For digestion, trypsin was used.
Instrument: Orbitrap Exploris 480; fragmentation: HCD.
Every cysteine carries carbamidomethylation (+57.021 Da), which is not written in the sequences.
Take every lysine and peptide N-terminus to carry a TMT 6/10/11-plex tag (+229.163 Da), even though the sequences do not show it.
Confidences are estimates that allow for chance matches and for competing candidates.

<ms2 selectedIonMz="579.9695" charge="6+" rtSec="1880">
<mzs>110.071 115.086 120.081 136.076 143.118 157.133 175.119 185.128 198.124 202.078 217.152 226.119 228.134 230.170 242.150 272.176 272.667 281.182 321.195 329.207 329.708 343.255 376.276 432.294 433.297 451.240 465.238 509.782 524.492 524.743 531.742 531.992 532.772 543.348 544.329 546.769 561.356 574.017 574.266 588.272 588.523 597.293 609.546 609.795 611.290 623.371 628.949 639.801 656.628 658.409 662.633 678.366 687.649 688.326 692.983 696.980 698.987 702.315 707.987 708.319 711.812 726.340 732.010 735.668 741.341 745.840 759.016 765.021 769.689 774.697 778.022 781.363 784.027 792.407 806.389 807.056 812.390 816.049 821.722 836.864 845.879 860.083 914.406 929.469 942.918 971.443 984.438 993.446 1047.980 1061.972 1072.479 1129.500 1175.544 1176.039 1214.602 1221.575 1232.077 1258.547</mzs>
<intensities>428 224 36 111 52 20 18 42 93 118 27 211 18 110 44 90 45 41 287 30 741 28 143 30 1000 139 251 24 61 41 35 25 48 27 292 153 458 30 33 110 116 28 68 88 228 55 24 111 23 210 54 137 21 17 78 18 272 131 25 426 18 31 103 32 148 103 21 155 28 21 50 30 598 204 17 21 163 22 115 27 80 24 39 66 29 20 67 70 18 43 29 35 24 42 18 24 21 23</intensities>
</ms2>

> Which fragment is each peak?
m/z 376.28: y1 +K
m/z 433.30: y2 +G
m/z 217.15: y2^2+
m/z 561.36: y3 +Q
m/z 281.18: y3^2+
m/z 658.41: y4 +P
m/z 329.71: y4^2+
m/z 343.26: b1 +I
m/z 678.37: b4 +YGN[Deamidated]
m/z 792.41: b5 +N
m/z 929.47: b6 +H
m/z 465.24: b6^2+
m/z 546.77: b7^2+ +Y
m/z 1221.58: b8 +E
m/z 611.29: b8^2+
m/z 639.80: b9^2+ +G
m/z 688.33: b10^2+ +P
m/z 745.84: b11^2+ +D
m/z 781.36: b12^2+ +A
m/z 845.88: b13^2+ +E
m/z 914.41: b14^2+ +H
m/z 942.92: b15^2+ +G
m/z 628.95: b15^3+
m/z 993.45: b16^2+ +T
m/z 662.63: b16^3+
m/z 1061.97: b17^2+ +H
m/z 708.32: b17^3+
m/z 741.34: b18^3+ +V
m/z 765.02: b19^3+ +A
m/z 1175.54: b20^2+ +G
m/z 784.03: b20^3+
m/z 1232.08: b21^2+ +I
m/z 821.72: b21^3+
m/z 543.35: y3-H2O
m/z 544.33: y3-NH3
m/z 272.67: y3-NH3^2+
m/z 321.20: y4-NH3^2+
m/z 984.44: b16-H2O^2+
m/z 157.13: int(IA-CO)
m/z 185.13: int(IA)
m/z 198.12: int(PQ-CO)
m/z 226.12: int(PQ)
m/z 228.13: int(VAG)
m/z 242.15: int(AGI)
m/z 110.07: imm. H
m/z 136.08: imm. Y
m/z 230.17: intact tag
m/z 1176.04: b20^2+ iso1

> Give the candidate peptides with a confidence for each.
IYGN[Deamidated]NHYEGPDAEHGTHVAGIIAGLPQGK
Confidence: fairly high

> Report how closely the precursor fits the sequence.
The calculated m/z is 579.9695, so the error is 0.0 ppm.